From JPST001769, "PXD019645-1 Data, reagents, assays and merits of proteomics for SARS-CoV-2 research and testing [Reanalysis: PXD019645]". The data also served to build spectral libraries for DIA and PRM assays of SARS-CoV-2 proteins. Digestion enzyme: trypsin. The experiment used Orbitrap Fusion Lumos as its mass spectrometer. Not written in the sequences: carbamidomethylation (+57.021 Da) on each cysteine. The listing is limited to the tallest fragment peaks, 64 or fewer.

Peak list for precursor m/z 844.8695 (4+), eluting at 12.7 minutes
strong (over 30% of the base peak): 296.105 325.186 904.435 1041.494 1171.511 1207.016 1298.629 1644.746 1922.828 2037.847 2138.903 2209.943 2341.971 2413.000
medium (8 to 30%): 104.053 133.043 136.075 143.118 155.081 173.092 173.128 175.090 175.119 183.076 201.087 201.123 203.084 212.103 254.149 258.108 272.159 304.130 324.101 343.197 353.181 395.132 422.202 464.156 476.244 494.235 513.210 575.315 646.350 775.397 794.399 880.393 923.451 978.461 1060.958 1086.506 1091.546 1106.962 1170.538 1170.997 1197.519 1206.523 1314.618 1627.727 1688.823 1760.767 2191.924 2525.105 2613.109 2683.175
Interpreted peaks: y1 at 175.119; y4 at 476.244; y5 at 575.315; y6 at 646.350; y7 at 775.397; y8 at 904.435; y9 at 1041.494; y10 at 1170.538; y11 at 1298.629; y13 at 1644.746; y14++ at 880.393; y15 at 1922.828; y16 at 2037.847; y17 at 2138.903; y18 at 2209.943; y19++ at 1170.997; y20++ at 1206.523; y21 at 2525.105; y23 at 2683.175; b2 at 201.087; b3 at 258.108; y13-NH3 at 1627.727; y17-H2O++ at 1060.958; y18-H2O at 2191.924; y20-H2O++ at 1197.519; b2-H2O at 183.076; b4-H2O at 353.181; b5-H2O at 513.210; a2 at 173.092; int(SI-CO) at 173.128; int(AM-CO) at 175.090; int(SI) at 201.123; int(AM) at 203.084; int(ASI-H2O) at 254.149; int(ASI) at 272.159; int(CY-CO) at 296.105; int(MAT) at 304.130; int(CY) at 324.101; int(ASIA) at 343.197; immonium M at 104.053; immonium C(cam) at 133.043; immonium Y at 136.075; y20++ isotope at 1207.016
Call: EAGICYASIAMATDYDCWKEHEEAVSVDR
P(correct): 99%
Formula: C143H214N38O51S3
Theoretical neutral mass: 3375.4482 Da
Intensity explained: 73%
Bond coverage: 21 of 28
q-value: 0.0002
Stretches of unproven order: E1-A2, I4-Y6, A7-S8, C17-W18, S26-D28
Further peaks fit a co-eluting peptide: EHQVLQDQLQEVYENYEQIK (3+, m/z 845.08): b4 at 494.235; y6 at 794.399; y7 at 923.451; b8 at 978.461; y8 at 1086.506; b9 at 1091.546; y10 at 1314.618